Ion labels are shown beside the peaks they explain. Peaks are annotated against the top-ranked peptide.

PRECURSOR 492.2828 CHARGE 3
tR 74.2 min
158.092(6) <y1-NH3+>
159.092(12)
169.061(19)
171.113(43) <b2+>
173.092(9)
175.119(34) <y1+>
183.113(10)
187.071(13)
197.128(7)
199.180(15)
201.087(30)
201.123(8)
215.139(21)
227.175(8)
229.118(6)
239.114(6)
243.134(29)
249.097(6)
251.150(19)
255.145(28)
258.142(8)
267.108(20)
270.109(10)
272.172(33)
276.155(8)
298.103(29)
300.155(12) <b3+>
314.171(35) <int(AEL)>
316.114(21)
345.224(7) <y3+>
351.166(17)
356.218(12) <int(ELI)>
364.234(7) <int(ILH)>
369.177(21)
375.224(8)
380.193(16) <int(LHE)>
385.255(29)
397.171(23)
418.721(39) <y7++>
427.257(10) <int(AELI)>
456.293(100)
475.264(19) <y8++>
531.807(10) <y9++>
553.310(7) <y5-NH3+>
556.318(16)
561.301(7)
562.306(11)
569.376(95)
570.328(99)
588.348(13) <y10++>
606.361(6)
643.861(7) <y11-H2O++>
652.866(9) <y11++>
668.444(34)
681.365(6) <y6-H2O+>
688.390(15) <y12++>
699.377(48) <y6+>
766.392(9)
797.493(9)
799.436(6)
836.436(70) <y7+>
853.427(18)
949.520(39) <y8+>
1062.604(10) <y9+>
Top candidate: VAELILHEPQAVR, probability 99%
PTMs: none | Theoretical neutral mass: 1473.8304 Da | Bonds covered: 9 of 12 | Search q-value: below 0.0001 | Organism: Ruegeria pomeroyi | Precursor neutral mass: 1473.827 Da
Probably mixed in: EGEVLALPR, charge 2, m/z 492.28; its peaks: 187.071 is b2+, 272.172 is y2+, 316.114 is b3+, 385.255 is y3+, 456.293 is y4+, 569.376 is y5+, 668.444 is y6+

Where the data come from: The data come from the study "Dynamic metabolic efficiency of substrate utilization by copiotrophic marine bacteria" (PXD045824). Organisms in this study: Alteromonas macleodii and Ruegeria pomeroyi DSS-3. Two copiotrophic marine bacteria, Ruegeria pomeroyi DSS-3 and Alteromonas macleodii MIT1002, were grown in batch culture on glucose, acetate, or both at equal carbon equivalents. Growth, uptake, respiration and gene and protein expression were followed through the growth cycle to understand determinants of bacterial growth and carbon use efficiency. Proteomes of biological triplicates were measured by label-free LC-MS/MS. The sample: strain: DSS-3; material: cells; medium: acetate. For digestion, trypsin was used. The instrument was Orbitrap Fusion.